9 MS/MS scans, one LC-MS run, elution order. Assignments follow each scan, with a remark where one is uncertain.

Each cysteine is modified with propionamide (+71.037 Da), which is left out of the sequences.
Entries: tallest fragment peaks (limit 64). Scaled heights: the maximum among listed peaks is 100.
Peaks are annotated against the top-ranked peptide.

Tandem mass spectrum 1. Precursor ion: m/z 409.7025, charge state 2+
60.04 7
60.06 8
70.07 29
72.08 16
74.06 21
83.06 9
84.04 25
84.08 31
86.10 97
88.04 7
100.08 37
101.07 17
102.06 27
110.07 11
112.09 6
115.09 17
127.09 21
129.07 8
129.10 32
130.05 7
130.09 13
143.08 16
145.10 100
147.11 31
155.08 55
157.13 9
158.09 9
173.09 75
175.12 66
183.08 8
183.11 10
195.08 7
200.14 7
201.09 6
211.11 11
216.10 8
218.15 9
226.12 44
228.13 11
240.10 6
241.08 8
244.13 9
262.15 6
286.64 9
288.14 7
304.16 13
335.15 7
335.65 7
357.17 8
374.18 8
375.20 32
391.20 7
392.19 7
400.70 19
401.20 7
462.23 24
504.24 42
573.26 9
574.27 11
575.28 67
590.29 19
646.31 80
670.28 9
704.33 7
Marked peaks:
175.12: y1 +R
304.16: y2 +E
375.20: y3 +A
504.24: y4 +E
575.28: y5 +A
288.14: y5++
646.31: y6 +A
374.18: y7++ +T
173.09: b2 +AT
244.13: b3 +A
158.09: y1-NH3
155.08: b2-H2O
226.12: b3-H2O
145.10: a2
400.70: parent-H2O++
115.09: internal-AA-CO
143.08: internal-AA
183.08: internal-AE-H2O
201.09: internal-AE
74.06: imm(T)
84.04: imm(E-H2O)
102.06: imm(E)
112.09: imm(R-NH3)
Call: ATAAEAER
Match confidence: 99%
Order not shown by the fragments: none

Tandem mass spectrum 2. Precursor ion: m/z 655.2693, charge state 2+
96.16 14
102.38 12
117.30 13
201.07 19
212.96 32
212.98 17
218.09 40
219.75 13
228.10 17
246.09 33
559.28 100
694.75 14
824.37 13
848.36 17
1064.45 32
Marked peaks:
559.28: y5
1064.45: y10
246.09: b2 +AC
218.09: a2
Call: ACSESSDPGTER
Match confidence: 60%
Not ruled out: something else 40%

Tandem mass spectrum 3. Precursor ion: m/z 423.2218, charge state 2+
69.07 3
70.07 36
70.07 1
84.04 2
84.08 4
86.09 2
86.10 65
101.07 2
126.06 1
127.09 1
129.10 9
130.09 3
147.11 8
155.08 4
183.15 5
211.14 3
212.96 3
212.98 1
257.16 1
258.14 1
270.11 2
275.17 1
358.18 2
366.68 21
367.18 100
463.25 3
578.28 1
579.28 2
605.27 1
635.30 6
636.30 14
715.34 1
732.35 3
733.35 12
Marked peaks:
147.11: y1 +K
275.17: y2 +Q
463.25: y4 +ST
578.28: y5 +D
635.30: y6 +G
732.35: y7 +P
366.68: y7++
211.14: b2 +IP
129.10: y1-H2O
130.09: y1-NH3
257.16: y2-H2O
258.14: y2-NH3
183.15: a2
127.09: internal-PG-CO
155.08: internal-PG
270.11: internal-PGD
70.07: imm(P)
84.04: imm(Q-NH3)
84.08: imm(K-NH3)
86.10: imm(L/I)
101.07: imm(Q)
Call: IPGDSTQK
Match confidence: 99%
Order not shown by the fragments: S5-T6

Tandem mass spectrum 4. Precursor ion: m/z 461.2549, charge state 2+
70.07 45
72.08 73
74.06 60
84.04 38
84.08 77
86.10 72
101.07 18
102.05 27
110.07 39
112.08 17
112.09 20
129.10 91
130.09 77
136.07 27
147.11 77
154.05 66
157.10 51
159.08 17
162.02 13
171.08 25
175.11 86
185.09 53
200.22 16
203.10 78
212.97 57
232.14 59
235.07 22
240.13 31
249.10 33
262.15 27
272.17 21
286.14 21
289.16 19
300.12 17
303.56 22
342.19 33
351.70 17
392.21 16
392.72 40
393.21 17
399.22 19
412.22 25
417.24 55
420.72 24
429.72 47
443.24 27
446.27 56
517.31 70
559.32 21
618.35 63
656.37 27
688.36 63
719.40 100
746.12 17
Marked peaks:
262.15: y2 +SR
446.27: y4 +AI
517.31: y5 +A
618.35: y6 +T
719.40: y7 +T
203.10: b2 +TT
185.09: b2-H2O
286.14: b3-H2O
74.06: a1
175.11: a2
86.10: imm(L/I)
112.09: imm(R-NH3)
Call: TTTTAAISR
Match confidence: 99%
Order not shown by the fragments: A6-I7, S8-R9

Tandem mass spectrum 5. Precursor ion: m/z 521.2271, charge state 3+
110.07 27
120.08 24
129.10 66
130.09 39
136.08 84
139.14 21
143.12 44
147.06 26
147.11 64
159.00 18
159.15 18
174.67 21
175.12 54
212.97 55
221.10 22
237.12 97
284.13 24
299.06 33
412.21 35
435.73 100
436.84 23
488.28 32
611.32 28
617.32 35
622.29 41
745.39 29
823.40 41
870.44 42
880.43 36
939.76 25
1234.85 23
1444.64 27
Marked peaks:
147.11: y1 +K
611.32: y5
823.40: y7 +PD
412.21: y7++
880.43: y8 +G
129.10: y1-H2O
130.09: y1-NH3
237.12: a2
284.13: internal-EGP
136.08: imm(Y)
Call: TYGGCEGPDAMYVK
Match confidence: 90%
Order not shown by the fragments: T1-E6, P8-D9, A10-V13

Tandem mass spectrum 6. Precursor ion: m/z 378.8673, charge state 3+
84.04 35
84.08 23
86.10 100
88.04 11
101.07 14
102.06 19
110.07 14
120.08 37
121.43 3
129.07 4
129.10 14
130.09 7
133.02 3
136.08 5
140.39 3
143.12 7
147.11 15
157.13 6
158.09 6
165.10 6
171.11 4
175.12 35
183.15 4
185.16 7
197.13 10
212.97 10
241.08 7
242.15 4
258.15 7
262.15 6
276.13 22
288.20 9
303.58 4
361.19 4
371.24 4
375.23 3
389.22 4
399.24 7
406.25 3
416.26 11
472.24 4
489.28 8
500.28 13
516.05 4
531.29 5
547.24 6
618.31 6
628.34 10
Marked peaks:
175.12: y1 +R
288.20: y2 +L
416.26: y3 +Q
531.29: y4 +D
618.31: y5 +S
276.13: b2 +FQ
389.22: b3 +L
158.09: y1-NH3
399.24: y3-NH3
242.15: internal-QL
84.04: imm(Q-NH3)
86.10: imm(L/I)
88.04: imm(D)
101.07: imm(Q)
120.08: imm(F)
Call: FQLQSDQLR
Match confidence: 99%
Order not shown by the fragments: F1-Q2

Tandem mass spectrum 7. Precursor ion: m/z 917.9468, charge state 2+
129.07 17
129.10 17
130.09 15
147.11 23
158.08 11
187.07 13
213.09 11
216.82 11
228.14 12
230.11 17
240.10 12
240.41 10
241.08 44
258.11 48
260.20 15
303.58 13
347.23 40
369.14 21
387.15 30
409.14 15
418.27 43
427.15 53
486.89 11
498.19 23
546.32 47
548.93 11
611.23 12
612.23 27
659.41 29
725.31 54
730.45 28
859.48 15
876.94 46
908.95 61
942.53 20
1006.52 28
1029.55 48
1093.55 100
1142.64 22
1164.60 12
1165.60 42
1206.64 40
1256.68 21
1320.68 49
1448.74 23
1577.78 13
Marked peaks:
147.11: y1 +K
260.20: y2 +L
347.23: y3 +S
418.27: y4 +A
546.32: y5 +Q
659.41: y6 +L
730.45: y7 +A
859.48: y8 +E
1006.52: y9 +M[Oxidation]
1093.55: y10 +S
1206.64: y11 +L
1320.68: y12 +N
1448.74: y14 +GA
1577.78: y15 +E
258.11: b2 +QE
387.15: b3 +E
129.10: y1-H2O
130.09: y1-NH3
942.53: y9-CH4SO
1029.55: y10-CH4SO
1142.64: y11-CH4SO
1256.68: y12-CH4SO
240.10: b2-H2O
241.08: b2-NH3
369.14: b3-H2O
427.15: b4-NH3
498.19: b5-NH3
611.23: b6-H2O
612.23: b6-NH3
725.31: b7-NH3
230.11: a2
908.95: parent-H2O++
129.07: internal-GA
187.07: internal-EG
228.14: internal-NL
Call: QEEGANLSM[Oxidation]EALQASLK
Match confidence: 99%
Order not shown by the fragments: Q1-E2, G4-A5

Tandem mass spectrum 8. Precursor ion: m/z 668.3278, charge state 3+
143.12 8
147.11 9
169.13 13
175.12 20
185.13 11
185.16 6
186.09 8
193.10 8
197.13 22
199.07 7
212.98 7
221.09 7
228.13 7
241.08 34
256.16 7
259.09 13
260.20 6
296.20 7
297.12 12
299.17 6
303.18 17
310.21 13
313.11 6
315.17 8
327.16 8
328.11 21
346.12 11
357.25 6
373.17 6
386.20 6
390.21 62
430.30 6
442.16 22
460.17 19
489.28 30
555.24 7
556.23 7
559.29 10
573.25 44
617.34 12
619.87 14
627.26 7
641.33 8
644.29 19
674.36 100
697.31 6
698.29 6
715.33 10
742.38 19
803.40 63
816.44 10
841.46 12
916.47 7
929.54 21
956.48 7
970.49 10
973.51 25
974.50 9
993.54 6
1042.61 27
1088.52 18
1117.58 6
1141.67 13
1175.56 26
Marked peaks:
175.12: y1 +R
303.18: y3 +GA
390.21: y4 +S
489.28: y5 +V
617.34: y6 +Q
674.36: y7 +G
803.40: y8 +E
916.47: y9 +L
973.51: y10 +G
1088.52: y11 +D
1175.56: y12 +S
259.09: b2 +[Acetyl]-SE
346.12: b3 +S
460.17: b4 +N
573.25: b5 +L
644.29: b6 +A
715.33: b7 +A
956.48: y10-NH3
241.08: b2-H2O
328.11: b3-H2O
442.16: b4-H2O
555.24: b5-H2O
627.26: b6-NH3
697.31: b7-H2O
698.29: b7-NH3
185.13: internal-LA
186.09: internal-GQ
228.13: internal-NL
256.16: internal-LAA
299.17: internal-NLA
315.17: internal-SNL
386.20: internal-SNLA
Call: [Acetyl]-SESNLAALSDGLEGQVSGAR
Match confidence: 99%
Order not shown by the fragments: S1-E2, G18-A19

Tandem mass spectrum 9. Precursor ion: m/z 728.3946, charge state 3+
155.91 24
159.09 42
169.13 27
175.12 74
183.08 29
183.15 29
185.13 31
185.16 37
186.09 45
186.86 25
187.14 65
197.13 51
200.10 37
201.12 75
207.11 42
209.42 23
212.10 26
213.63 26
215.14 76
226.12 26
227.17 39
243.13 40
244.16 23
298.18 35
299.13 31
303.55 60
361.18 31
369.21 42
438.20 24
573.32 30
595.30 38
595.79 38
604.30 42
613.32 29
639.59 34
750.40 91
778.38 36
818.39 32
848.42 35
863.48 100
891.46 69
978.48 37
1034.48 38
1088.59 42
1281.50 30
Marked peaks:
750.40: y6
863.48: y7 +I
200.10: b2 +AQ
778.38: b7
891.46: b8 +L
978.48: b9 +S
604.30: b11++ +QT
183.08: b2-NH3
595.30: b11-H2O++
595.79: b11-NH3++
Call: AQEALHQLSQTLILM[Oxidation]ETIK
Match confidence: 90%
Order not shown by the fragments: A1-Q2, E3-Q7, Q10-T11, L14-K19

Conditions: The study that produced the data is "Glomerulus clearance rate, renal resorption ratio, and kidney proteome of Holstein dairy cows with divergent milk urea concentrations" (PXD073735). The sample was obtained from Bos taurus. The sample: strain: German Holstein; material: kidney cortex and medulla; medium: total mixed ration, 15% crude protein. Protease for the digest: trypsin. Run on Q Exactive HF.